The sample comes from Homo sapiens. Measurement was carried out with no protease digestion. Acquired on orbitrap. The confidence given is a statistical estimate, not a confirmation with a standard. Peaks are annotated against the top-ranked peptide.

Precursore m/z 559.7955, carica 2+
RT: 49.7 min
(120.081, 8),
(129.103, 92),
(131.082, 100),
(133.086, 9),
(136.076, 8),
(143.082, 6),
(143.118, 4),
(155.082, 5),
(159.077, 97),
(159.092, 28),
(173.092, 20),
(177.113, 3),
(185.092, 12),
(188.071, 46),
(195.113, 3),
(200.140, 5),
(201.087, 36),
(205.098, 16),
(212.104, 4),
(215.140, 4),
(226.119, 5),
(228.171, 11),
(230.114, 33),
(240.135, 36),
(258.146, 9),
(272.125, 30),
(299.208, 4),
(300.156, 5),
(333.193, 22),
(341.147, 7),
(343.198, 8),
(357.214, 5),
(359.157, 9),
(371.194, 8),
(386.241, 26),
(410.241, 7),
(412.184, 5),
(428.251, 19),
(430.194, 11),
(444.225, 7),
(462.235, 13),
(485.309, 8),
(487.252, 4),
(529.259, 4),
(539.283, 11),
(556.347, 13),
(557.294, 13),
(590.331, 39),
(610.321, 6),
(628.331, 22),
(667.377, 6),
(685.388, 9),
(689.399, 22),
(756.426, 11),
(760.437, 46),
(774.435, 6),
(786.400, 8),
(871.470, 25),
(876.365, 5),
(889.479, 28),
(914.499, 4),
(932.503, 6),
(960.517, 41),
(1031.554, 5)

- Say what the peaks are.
  y1 at 205.098 | y2 at 333.193 | y3 at 462.235 | y4 at 590.331 | y5 at 689.399 | y6 at 760.437 | y7 at 889.479 | y8 at 960.517 | y9 at 1031.554 | b2 at 159.077 | b3 at 230.114 | b4 at 359.157 | b5 at 430.194 | b6 at 529.259 | b8 at 786.400 | b9 at 914.499 | y3-H2O at 444.225 | y7-H2O at 871.470 | b3-H2O at 212.104 | b4-H2O at 341.147 | b5-H2O at 412.184 | a2 at 131.082 | internal AA at 143.082 | internal AE-CO at 173.092 | internal AE at 201.087 | internal VK at 228.171 | internal KE-H2O at 240.135 | internal KE at 258.146 | internal AAE at 272.125 | internal AVK at 299.208 | internal EAV at 300.156 | internal VKE at 357.214 | internal AEAV at 371.194 | internal KEK at 386.241 | internal EAVK at 428.251 | internal VKEK at 485.309 | W immonium at 159.092

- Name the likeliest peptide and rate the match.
    SAAEAVKEKW (0.99)

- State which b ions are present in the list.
  b2, b3, b4, b5, b6, b8 and b9.

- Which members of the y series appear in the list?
  y1, y2, y3, y4, y5, y6, y7, y8 and y9.

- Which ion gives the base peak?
  The ion at m/z 131.082 is a2, corresponding to the first 2 residues (SA), charge 1+, minus CO.